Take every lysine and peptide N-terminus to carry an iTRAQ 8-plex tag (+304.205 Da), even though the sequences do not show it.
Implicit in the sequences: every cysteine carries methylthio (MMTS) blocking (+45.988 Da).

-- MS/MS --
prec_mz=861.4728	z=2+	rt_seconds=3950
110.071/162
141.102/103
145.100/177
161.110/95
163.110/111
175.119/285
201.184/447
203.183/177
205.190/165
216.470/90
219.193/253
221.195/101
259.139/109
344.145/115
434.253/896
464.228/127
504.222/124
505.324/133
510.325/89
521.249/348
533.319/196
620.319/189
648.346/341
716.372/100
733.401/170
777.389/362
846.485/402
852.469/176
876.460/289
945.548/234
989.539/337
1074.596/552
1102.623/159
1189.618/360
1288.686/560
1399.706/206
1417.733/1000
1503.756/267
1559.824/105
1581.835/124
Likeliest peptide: EVDEVLLVGGMTR - very high, 99%
Share of listed intensity explained: 64%; Cleavages seen: 10 of 12; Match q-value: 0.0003; Measured neutral mass: 1720.931 Da; Stretches of unproven order: G10-T12
Peak identities: 175.119 = y1, 259.139 = y2-NH3, 344.145 = VDE internal, 434.253 = b1, 464.228 = y4, 504.222 = y5-NH3, 505.324 = a2, 521.249 = y5, 533.319 = b2, 620.319 = y6, 648.346 = b3, 716.372 = y7-NH3, 733.401 = y7, 777.389 = b4, 846.485 = y8, 852.469 = prec-H2O²⁺, 876.460 = b5, 945.548 = y9, 989.539 = b6, 1074.596 = y10, 1102.623 = b7, 1189.618 = y11, 1288.686 = y12

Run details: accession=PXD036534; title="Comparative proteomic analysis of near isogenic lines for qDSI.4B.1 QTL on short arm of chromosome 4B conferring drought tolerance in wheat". The material is from Triticum aestivum. Flag leaf protein extracted in SDS buffer, chloroform/methanol precipitated, trypsin digested, reduced/alkylated (TCEP/MMTS), iTRAQ 8-plex labelled and pooled; high-pH C18 fractionation into 12 fractions; nanoLC C18 on Q Exactive HF, data-dependent MS/MS. Experimental condition: strain: near-isogenic line pair qDSI.4B.1-8; material: flag leaf; time: 7 days after anthesis; fraction: 8. The protein sample was treated with trypsin for digestion. Analysis was carried out on Q Exactive HF.